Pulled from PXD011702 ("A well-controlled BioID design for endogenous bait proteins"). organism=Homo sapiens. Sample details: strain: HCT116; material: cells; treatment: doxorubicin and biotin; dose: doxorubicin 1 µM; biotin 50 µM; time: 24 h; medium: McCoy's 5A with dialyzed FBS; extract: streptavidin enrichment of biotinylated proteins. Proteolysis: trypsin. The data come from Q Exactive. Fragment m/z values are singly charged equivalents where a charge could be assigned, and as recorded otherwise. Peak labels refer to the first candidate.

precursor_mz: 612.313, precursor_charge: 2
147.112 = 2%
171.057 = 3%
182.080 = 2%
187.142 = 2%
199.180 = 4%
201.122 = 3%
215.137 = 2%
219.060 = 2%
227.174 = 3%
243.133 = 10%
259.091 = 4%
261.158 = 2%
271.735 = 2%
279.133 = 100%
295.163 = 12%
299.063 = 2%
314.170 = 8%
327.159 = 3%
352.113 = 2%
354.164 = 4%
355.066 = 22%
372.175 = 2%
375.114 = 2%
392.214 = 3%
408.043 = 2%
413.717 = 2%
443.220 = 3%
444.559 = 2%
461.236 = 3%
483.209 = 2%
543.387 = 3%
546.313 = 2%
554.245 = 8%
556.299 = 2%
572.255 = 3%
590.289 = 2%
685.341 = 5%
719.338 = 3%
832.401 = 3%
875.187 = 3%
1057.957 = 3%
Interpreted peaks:
182.080  y1
279.133  y2
392.214  y3
259.091  b2
372.175  b3
572.255  b5
685.341  b6
832.401  b7
354.164  b3-18
483.209  b4-18
554.245  b5-18
215.137  int EL-28
243.133  int EL
261.158  int LF
314.170  int LEA
461.236  int EALF
Candidates, best first:
- EELEALFLPY | 99%
PTMs: none | Molecular formula: C59H86N10O18 | Theoretical neutral mass: 1222.6122 Da | Explained intensity: 64% | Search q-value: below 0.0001 | Neutral mass: 1222.611 Da | Order not fixed by the main ion series: E4-A5